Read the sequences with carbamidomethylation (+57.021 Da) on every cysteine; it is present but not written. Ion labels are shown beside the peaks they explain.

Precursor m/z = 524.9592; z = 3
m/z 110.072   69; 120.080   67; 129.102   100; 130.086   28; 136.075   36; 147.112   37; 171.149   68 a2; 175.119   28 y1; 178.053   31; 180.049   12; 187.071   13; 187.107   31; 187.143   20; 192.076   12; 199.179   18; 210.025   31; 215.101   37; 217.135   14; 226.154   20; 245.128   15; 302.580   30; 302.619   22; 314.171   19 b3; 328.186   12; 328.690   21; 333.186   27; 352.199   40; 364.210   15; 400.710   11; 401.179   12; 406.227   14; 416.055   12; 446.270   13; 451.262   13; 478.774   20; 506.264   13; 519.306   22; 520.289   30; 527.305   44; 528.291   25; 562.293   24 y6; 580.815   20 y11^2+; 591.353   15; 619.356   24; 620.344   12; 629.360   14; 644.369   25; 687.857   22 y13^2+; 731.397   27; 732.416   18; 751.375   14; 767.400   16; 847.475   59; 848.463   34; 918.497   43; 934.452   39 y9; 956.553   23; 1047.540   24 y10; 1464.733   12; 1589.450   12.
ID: VVDVLLDEKTSGAAR (prob. 0.99)
Mods: none | Elemental formula: C67H117N19O24 | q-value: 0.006 | Species: Aspergillus brasiliensis | Neutral mass: 1571.856 Da
Probably mixed in: RLYSVLDAHLATSK [z=3] - y1 147.112, y4 406.227, b4 520.289, b5 619.356, b8 918.497

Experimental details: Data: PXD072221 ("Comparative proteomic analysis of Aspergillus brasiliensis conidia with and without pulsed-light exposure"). Material from Aspergillus brasiliensis CBS 101740 was analysed. Sample conditions: strain: CBS 101740; material: conidia; treatment: untreated control; dose: 0 J/cm2. Protease: trypsin. The instrument in this experiment was Q Exactive HF.